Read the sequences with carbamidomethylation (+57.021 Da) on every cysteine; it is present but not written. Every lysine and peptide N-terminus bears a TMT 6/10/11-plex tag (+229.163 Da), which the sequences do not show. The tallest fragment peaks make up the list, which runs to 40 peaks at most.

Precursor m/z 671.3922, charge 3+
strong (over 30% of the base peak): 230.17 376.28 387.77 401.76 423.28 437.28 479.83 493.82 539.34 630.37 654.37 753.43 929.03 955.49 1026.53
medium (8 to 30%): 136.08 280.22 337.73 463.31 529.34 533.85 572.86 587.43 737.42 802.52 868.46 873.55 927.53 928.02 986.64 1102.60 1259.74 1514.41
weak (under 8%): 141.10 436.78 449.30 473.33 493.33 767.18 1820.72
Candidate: KSQAIASDVDYK
Reliability: 99%
Other candidates: none close
Theoretical neutral mass: 2011.1558 Da; Precursor error: -0.5 ppm; Share of listed intensity explained: 73%; Bond coverage: 11 of 11; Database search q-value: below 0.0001; Protein: Nebulin (Neb, A0A571BF58); Location: 902-913; Organism: Mus musculus; Observed mass: 2011.155 Da
Ions assigned: 230.17 cleaved tag | 437.28 b4++ | 539.34 y2 | 630.37 b8++ | 401.76 b3++ | 493.82 b5++ | 654.37 y3 | 376.28 y1 | 1026.53 y7 | 955.49 y6 | 753.43 y4 | 529.34 b6++ | 737.42 b10++ | 873.55 b4 | 868.46 y5 | 802.52 b3 | 1259.74 b8 | 587.43 b1 | 572.86 b7++ | 337.73 b2++ | 136.08 imm. Y | 986.64 b5

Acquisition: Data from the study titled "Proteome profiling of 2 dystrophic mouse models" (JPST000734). The biological source of the sample is Mus musculus. Recorded for this sample: strain: C57BL/6 background; material: tibialis anterior muscle; health: mixed: healthy and Duchenne muscular dystrophy models; time: 16 weeks of age; multiplexed genotypes: wild type, mdx, mdx52 (3 mice each). For digestion, trypsin was used. Tandem mass spectra were obtained on Q Exactive by means of HCD fragmentation.